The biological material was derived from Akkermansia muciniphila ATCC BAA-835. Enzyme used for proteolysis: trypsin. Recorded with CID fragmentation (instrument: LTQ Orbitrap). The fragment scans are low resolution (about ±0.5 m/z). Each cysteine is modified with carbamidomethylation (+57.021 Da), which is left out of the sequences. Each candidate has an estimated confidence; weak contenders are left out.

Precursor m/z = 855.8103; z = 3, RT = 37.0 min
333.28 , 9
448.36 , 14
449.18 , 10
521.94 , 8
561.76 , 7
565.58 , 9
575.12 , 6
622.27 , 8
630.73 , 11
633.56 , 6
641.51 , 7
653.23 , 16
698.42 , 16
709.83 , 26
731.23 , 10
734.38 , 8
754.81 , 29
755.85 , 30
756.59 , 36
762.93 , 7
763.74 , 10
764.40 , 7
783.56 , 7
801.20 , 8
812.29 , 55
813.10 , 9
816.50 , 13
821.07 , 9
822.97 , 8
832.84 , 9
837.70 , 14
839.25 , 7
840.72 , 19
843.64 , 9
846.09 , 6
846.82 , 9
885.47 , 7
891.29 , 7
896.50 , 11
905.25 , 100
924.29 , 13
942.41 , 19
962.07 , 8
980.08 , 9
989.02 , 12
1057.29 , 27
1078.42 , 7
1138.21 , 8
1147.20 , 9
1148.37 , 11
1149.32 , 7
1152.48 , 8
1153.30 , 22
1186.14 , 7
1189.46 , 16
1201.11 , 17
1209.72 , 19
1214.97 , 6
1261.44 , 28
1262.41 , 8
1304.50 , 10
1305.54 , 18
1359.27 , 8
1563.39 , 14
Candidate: VEIVGEPEKTSLLLDGEPAGTAVLK
Match confidence: high, 90%
Close rivals: n/a
PTMs: none | Chemical formula: C114H193N27O39 | Theoretical neutral mass: 2564.3949 Da | Precursor mass error: +5.5 ppm | Organism: Akkermansia muciniphila | Measured neutral mass: 2564.409 Da
Peak assignments:
698.42: b13^2
754.81: b14^2
756.59: y8
812.29: b15^2
822.97: y24^3
840.72: b16^2
885.47: y9
896.50: b17-H2O^2
905.25: b17^2
942.41: y10
1057.29: y11
1152.48: b11-NH3 or y12-H2O
1201.11: b24-H2O^2